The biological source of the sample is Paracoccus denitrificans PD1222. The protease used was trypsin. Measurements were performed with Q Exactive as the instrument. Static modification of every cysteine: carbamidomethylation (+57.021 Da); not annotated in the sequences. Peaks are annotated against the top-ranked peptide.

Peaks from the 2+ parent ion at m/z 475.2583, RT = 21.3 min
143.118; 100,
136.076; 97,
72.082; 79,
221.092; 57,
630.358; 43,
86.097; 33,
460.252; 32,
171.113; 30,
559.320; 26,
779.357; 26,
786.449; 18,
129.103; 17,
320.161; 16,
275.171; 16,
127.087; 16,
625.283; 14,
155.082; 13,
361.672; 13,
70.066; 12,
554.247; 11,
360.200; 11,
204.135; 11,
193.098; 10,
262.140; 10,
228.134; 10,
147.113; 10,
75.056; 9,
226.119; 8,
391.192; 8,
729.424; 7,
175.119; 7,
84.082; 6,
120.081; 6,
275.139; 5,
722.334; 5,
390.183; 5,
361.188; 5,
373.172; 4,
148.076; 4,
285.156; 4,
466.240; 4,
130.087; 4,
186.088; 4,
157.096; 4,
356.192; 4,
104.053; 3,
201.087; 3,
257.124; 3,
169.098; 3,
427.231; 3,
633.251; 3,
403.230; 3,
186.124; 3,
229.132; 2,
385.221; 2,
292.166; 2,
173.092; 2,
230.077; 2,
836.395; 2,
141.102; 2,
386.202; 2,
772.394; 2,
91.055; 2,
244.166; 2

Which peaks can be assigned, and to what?
mz,ion
147.11,y1 +K
204.14,y2 +G
275.17,y3 +A
403.23,y4 +Q
460.25,y5 +G
559.32,y6 +V
630.36,y7 +A
729.42,y8 +V
786.45,y9 +G
221.09,b2 +YG
320.16,b3 +V
129.10,y1-H2O
130.09,y1-NH3
186.12,y2-H2O
385.22,y4-H2O
386.20,y4-NH3
193.10,a2
292.17,a3
157.10,internal GV
186.09,internal GQ
257.12,internal GQA
285.16,internal VGQ
356.19,internal AVGQ
72.08,imm(V)
84.08,imm(K-NH3)
136.08,imm(Y)

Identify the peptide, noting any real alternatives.
YGVAVGQAGK (confidence 99%)
Further peaks fit a co-eluting peptide: GIGPAYEDK (2+), giving b2 171.11, b3 228.13, y2 262.14, y4 554.25, y5 625.28, y6 722.33, y7 779.36